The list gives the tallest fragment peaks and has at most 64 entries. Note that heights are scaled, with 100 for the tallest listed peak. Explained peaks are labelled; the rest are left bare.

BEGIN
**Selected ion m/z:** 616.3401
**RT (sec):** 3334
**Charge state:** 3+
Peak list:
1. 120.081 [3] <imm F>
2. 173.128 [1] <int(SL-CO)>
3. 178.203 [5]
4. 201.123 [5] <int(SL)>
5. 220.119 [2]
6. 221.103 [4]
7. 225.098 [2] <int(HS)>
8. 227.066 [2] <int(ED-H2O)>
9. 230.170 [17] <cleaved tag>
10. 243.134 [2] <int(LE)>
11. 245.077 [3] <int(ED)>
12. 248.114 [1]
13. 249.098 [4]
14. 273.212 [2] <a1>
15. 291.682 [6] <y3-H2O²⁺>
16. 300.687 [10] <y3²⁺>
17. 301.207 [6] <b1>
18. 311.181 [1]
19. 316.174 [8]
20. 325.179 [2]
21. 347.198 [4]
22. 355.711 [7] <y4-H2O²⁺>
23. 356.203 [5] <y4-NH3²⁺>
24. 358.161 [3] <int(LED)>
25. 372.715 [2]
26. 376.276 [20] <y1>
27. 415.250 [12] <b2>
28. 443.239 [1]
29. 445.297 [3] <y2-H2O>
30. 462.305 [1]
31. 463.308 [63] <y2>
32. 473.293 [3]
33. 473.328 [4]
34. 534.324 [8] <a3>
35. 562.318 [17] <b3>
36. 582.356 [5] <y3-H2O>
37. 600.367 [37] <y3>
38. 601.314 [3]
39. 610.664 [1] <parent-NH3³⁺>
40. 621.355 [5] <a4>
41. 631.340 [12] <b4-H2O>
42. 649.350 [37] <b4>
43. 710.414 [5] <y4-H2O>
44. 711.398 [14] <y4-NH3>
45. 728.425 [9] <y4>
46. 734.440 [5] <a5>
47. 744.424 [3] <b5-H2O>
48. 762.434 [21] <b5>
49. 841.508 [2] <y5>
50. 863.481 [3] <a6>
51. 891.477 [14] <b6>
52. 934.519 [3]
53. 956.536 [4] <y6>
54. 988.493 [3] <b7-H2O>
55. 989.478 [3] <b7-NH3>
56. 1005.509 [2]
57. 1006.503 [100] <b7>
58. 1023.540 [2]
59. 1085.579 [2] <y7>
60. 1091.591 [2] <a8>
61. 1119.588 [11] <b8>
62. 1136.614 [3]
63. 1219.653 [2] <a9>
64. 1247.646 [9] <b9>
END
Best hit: (+229.16)-ANFSLEDIQHSK(+229.16)
Match confidence: confident
PTMs: a TMT 6/10/11-plex tag on the N-terminus and a TMT 6/10/11-plex tag on K12
Formula: C76[13C]8H133N19[15N]2O25
Calculated mass: 1845.9991 Da
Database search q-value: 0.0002
Taxon: Mus musculus
Precursor neutral mass: 1845.998 Da
Order not shown by the fragments: none

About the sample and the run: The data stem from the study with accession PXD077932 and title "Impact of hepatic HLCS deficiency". Sampled organism(s): Mus musculus. For digestion, trypsin was used. Tandem mass spectra were obtained on Orbitrap Fusion Lumos by means of HCD fragmentation.